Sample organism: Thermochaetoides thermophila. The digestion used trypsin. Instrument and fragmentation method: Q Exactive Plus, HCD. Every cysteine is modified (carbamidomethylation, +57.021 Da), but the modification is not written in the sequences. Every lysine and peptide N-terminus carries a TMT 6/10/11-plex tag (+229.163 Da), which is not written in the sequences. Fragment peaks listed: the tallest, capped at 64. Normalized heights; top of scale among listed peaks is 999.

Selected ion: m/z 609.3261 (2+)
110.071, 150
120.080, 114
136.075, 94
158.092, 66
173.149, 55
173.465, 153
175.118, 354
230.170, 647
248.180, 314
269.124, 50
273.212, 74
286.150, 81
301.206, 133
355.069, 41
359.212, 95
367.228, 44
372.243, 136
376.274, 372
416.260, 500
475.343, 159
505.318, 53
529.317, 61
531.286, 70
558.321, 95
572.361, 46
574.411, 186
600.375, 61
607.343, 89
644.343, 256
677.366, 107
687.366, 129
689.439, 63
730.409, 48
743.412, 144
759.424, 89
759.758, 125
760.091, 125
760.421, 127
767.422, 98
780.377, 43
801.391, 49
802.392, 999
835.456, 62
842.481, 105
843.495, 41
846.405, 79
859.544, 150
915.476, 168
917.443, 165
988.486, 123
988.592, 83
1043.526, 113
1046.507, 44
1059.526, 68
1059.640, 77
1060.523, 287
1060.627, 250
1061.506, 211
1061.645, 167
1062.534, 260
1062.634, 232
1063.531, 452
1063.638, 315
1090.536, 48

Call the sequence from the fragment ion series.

The precursor at m/z 609.3261, charge 2+, has a neutral mass of 1216.638 Da.

y ladder (C-terminus first), start = water + proton (19.018):
y1 175.118: +156.100 = R
y3 416.260: +241.142 = tentatively L/I + Q, order unknown
y4 531.286: +115.026 = D
y6 846.405: +315.119 = tentatively E + W, order unknown
y7 917.443: +71.038 = A
Remaining mass between the last y ion and MH+: 300.20 = A with the terminal +229.16

With a proton (1.007) as the starting point, the b ladder from the N-terminus reads:
b1 301.206: +300.199 = A with the terminal +229.16
b2 372.243: +71.037 = A
b3 558.321: +186.078 = W
b4 687.366: +129.045 = E
b5 802.392: +115.026 = D
b6 915.476: +113.084 = L/I
b7 1043.526: +128.050 = Q
Step from the last b ion to MH+ less water: 156.11 = R

AAWEDIQR, calculated mass 1216.640 Da, is the peptide that was matched. Caveat: nothing in these steps tells L from I.

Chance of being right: 99%
Annotated peaks: 158.092 [y1-NH3] | 175.118 [y1] | 230.170 [intact tag] | 273.212 [a1] | 286.150 [y2-NH3] | 301.206 [b1] | 372.243 [b2] | 416.260 [y3] | 531.286 [y4] | 558.321 [b3] | 687.366 [b4] | 802.392 [b5] | 846.405 [y6] | 915.476 [b6] | 917.443 [y7] | 1043.526 [b7]